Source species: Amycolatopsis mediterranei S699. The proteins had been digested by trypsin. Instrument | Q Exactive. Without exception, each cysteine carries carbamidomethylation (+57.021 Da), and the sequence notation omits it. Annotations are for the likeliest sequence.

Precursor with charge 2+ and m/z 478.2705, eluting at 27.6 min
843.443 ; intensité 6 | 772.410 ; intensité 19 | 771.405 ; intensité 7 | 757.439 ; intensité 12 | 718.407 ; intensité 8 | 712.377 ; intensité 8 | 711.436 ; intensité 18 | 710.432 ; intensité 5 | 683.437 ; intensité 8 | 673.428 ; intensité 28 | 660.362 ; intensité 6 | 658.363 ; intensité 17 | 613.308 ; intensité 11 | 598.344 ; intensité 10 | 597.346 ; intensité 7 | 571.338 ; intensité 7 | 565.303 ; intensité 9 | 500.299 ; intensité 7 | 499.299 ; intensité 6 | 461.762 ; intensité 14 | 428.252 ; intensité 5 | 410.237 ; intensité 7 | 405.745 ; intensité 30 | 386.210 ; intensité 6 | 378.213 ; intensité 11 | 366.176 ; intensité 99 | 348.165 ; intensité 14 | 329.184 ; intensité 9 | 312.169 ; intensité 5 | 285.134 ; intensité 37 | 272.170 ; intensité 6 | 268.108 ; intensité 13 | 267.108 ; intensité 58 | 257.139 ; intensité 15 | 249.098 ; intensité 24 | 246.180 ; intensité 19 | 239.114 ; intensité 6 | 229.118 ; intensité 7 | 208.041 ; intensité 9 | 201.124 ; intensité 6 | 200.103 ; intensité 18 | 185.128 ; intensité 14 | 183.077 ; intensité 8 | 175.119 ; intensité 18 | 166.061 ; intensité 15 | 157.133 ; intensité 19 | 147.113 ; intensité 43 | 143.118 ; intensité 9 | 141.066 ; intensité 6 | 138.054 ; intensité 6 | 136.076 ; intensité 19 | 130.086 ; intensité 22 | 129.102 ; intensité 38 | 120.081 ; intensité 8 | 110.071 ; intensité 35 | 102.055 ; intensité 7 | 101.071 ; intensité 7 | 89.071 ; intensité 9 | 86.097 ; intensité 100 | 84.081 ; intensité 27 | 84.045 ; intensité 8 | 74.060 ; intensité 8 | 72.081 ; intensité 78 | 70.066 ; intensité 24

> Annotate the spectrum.
ion	m/z
y1	175.119
y2	272.170
y4	499.299
y7	771.405
b2	185.128
b4	386.210
a2	157.133
immonium P	70.066
immonium L/I	86.097

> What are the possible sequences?
LASNALNPR (prob. 0.99)

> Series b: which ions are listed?
b2 and b4.

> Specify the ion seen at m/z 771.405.
That peak, m/z 771.405, is y7: the last 7 residues (SNALNPR), charge 1+.

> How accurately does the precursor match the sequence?
The m/z should be 478.2696 in theory, so the error is +1.8 ppm.